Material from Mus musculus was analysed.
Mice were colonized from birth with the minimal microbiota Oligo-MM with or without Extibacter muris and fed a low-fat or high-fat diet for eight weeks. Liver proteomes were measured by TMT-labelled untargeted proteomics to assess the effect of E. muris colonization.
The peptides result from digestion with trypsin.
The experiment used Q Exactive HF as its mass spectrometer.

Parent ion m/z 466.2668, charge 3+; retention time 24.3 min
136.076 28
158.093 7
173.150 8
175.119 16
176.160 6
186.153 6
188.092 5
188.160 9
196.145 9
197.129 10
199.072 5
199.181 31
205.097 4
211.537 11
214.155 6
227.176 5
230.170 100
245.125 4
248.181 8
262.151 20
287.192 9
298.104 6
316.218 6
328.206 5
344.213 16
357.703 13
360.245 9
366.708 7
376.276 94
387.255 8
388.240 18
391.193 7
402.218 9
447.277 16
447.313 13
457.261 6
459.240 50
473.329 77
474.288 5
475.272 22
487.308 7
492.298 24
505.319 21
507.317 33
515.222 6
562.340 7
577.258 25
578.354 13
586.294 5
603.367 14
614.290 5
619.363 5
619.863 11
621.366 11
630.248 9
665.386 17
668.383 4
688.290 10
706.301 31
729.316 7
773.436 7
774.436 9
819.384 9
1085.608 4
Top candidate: GTSK(+229.16)ESAMK(+229.16) (secure, 99%)
Elemental formula: C53[13C]8H107N13[15N]2O19S; Mass error: -0.8 ppm; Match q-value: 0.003; Neutral mass: 1395.779 Da
What each peak is:
  230.170 intact tag
  357.703 b5-H2O++
  366.708 b5++
  376.276 y1
  507.317 y2
  578.354 y3
  603.367 b4
  619.863 y7++
  665.386 y4